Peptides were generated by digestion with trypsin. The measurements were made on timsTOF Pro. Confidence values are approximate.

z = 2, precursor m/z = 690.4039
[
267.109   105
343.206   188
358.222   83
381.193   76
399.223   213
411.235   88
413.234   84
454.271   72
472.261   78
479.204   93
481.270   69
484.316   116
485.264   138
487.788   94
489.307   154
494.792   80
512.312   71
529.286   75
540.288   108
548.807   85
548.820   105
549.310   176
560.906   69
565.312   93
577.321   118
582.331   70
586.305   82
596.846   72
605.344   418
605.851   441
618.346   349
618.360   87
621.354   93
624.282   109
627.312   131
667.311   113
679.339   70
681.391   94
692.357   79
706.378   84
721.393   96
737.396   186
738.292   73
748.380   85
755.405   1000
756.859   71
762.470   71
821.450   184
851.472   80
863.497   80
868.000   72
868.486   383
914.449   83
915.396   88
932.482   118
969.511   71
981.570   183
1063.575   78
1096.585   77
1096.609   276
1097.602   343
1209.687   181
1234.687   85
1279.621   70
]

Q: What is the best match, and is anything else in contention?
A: AVLDLLHEQTLK, 0.99

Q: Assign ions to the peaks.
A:
- 267.109: int. HE
- 399.223: b4
- 484.316: a5
- 489.307: y4
- 512.312: b5
- 540.288: y9-NH3²⁺
- 548.807: y9²⁺
- 605.344: y10²⁺
- 605.851: y10²⁺ isotope
- 618.346: y5
- 681.391: p-H2O²⁺
- 737.396: y6-H2O
- 755.405: y6
- 851.472: y7-NH3
- 868.486: y7
- 981.570: y8
- 1096.609: y9
- 1209.687: y10

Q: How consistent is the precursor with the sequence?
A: The theoretical m/z is 690.3983, which gives an error of +8.1 ppm.